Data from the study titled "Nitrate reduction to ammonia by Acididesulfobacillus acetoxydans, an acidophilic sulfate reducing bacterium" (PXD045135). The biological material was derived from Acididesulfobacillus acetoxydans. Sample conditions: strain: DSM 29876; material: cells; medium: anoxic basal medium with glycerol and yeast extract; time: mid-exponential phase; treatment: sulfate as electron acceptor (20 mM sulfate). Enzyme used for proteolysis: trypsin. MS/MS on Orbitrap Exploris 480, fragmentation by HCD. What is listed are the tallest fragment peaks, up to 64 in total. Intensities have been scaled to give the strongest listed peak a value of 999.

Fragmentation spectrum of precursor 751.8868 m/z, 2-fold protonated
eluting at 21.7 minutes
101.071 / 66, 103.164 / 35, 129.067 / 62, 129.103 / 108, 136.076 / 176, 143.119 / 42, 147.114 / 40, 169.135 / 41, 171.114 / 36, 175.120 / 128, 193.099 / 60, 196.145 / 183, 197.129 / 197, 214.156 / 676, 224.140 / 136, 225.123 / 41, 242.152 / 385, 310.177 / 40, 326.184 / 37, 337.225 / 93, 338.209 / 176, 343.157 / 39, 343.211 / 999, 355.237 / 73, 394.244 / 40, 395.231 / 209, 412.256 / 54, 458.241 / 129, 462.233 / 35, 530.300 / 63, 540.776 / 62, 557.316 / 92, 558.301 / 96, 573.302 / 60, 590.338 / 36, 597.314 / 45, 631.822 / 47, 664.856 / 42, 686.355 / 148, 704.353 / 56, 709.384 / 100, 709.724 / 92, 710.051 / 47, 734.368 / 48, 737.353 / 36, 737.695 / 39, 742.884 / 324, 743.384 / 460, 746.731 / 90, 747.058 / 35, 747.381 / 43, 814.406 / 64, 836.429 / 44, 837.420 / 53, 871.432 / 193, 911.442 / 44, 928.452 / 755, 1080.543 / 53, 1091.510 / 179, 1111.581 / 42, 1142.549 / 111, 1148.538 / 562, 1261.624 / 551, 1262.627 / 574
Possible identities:
1. QILGYGGQEVDPAR (prob. 99%)
Chemical formula: C65H103N19O22 | Calculated mass: 1501.7525 Da | Precursor mass error: +4.3 ppm | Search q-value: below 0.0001 | Protein: L-lactate permease (DEACI_1642, A0A8S0W7P4) | Organism: Acididesulfobacillus acetoxydans
Peak assignments:
101.071	a1
136.076	imm(Y)
143.119	int. LG-CO
171.114	int. LG
175.120	y1
214.156	a2
224.140	b2-H2O
225.123	b2-NH3
242.152	b2
326.184	y3-NH3
337.225	b3-H2O
338.209	b3-NH3
343.211	y3
355.237	b3
394.244	b4-H2O
395.231	b4-NH3
412.256	b4
458.241	y4
557.316	b5-H2O
558.301	b5-NH3
686.355	y6
742.884	prec-H2O++
743.384	prec-NH3++
814.406	y7
871.432	y8
928.452	y9
1091.510	y10
1142.549	b11-H2O
1148.538	y11
1261.624	y12
1262.627	y12 M+1